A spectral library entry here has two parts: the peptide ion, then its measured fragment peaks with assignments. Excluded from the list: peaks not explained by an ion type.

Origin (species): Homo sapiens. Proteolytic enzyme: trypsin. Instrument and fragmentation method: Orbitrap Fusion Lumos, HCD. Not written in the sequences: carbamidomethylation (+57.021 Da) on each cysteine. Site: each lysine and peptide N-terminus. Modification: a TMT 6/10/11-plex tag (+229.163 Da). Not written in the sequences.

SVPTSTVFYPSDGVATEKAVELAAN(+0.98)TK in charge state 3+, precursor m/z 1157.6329
230.1698:39 <tag ion>|317.2021:32 <b1>|
376.2759:11 <y1>|388.2759:19 <a2>|
398.2618:7 <b2-H2O>|416.2709:59 <b2>|
477.3239:100 <y2>|592.3506:21 <y3>|
614.3698:7 <b4>|663.3843:12 <y4>|
734.4224:10 <y5>|752.4579:7 <y10^2>|
802.4490:11 <b6>|847.5056:8 <y6>|
867.5043:7 <y12^2>|901.5199:18 <b7>|
976.5477:9 <y7>|981.0716:21 <y15^2>|
1048.5853:23 <b8>|1130.6201:26 <y18^2>|
1151.6227:9 <p-H2O^3>|1151.9624:22 <p-NH3^3>|
1211.6482:22 <b9>|1212.6539:24 <b9 iso1>|
1285.6835:7 <y20^2>|1312.6970:8 <b21^2>|
1497.7936:10 <b25^2>
Probability correct: 0.99